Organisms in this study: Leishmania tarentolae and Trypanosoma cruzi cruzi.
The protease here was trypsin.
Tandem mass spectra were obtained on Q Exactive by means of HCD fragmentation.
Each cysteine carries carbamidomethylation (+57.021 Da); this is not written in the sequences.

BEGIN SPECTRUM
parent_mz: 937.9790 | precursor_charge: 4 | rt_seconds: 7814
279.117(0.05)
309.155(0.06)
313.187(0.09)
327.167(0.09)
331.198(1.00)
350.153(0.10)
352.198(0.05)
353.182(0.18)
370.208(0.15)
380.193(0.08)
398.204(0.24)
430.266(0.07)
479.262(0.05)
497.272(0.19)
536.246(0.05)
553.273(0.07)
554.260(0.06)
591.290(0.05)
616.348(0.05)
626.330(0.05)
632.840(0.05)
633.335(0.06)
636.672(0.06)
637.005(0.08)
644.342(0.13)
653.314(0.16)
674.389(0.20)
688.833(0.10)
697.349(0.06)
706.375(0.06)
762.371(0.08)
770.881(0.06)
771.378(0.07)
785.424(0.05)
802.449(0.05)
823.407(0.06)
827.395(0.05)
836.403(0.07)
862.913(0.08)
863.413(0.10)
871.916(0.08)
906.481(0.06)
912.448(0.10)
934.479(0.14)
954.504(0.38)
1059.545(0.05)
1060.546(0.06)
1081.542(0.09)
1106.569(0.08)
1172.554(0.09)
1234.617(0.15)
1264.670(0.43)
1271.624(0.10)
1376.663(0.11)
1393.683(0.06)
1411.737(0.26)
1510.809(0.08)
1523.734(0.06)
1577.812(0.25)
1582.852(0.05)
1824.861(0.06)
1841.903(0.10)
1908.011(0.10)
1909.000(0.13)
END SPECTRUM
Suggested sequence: QLQSNPDPTRNAAFMAVPGTAAVFPEHVQPFVPSK 0.90
Modified residues: none; Calculated monoisotopic mass: 3747.8831 Da; Mass error: +1.0 ppm; Protein: ADP-ribosylglycohydrolase (LtaPh_2826700, A0A640KKD3); Taxon: Leishmania tarentolae; Residues whose order the peaks leave open: Q1-Q3, S4-A13, P18-A22, P25-V28, P30-F31, P33-K35
Fragment annotation:
- y3, 331.20
- y11, 1264.67
- y18^2, 954.50
- y12, 1411.74
- internal-PGTAA, 398.20
- y6, 674.39
- internal-PGTAAV, 497.27
- b3-NH3, 353.18
- b12-NH3^2, 653.31
- b24-NH3^2, 1234.62
- b3, 370.21
- y18 iso1, 1909.00
- b13-NH3, 1376.66
- b17-H2O^2, 912.45
- b17, 1841.90
- y18, 1908.01
- b13-NH3^2, 688.83
- internal-AFM, 350.15
- b16-NH3^2, 863.41
- internal-PGTA, 327.17
- y3-H2O, 313.19
- y18^3 iso1, 637.01
- b16-H2O^2, 862.91
- y13, 1510.81
- b16^2, 871.92
- b14-NH3^2, 762.37
- b5-H2O, 553.27
- b14^2 iso1, 771.38
- y4, 430.27
- b15^2, 836.40
- b13^2, 697.35
- b13, 1393.68
- y12^2, 706.38
- b14^2, 770.88
- y18^3, 636.67
- b14-NH3, 1523.73
- b17-NH3, 1824.86
- b5-NH3, 554.26
- internal-FM, 279.12
- b3-H2O, 352.20
- y7-NH3, 785.42
- internal-PEHVQ, 591.29
- y11^2, 632.84
- y7, 802.45
- b15-H2O^2, 827.40